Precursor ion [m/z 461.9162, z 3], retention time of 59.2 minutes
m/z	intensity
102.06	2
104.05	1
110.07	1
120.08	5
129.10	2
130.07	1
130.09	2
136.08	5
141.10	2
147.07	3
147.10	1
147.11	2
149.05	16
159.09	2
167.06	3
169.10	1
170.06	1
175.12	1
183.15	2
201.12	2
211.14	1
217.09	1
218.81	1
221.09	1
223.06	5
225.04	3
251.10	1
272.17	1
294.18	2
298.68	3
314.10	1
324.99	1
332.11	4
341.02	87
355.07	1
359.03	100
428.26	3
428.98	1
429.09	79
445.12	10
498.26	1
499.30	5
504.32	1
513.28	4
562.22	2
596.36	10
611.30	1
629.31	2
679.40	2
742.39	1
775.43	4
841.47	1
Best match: DTDMVLIPAGVPR [very likely]
Mods: none
Elemental formula: C60H102N16O19S
Mass error: +2.9 ppm
Matched intensity: 8%
Cleavages seen: 8 of 12
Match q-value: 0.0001
Source protein: Malate dehydrogenase, mitochondrial (MDH1, P17505)
Location: 87-99
Order not fixed by the main ion series: D1-T2, M4-V5, G10-V11
Peak annotations:
175.12,y1
272.17,y2
428.26,y4
499.30,y5
596.36,y6
298.68,y6 2+
217.09,b2
332.11,b3
562.22,b5
314.10,b3-H2O
104.05,imm. M

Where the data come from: Biological source: Saccharomyces cerevisiae. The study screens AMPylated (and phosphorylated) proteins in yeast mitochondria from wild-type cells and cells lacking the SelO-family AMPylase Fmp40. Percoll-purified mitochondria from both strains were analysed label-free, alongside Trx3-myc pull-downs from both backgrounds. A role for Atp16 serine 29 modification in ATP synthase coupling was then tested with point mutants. Percoll-gradient purified mitochondria from YPGlyA-grown cells, guanidine lysis, acetone precipitation, tryptic digestion; Evosep One with Orbitrap Exploris 480, DDA positive mode; searches include phosphoadenosine (HKSTY) and phosphorylation variable modifications. Conditions of this sample: material: mitochondria; genotype: wild type; method: Orbitrap Exploris 480, DDA positive mode. Proteins were proteolysed with trypsin. Fragmentation: HCD.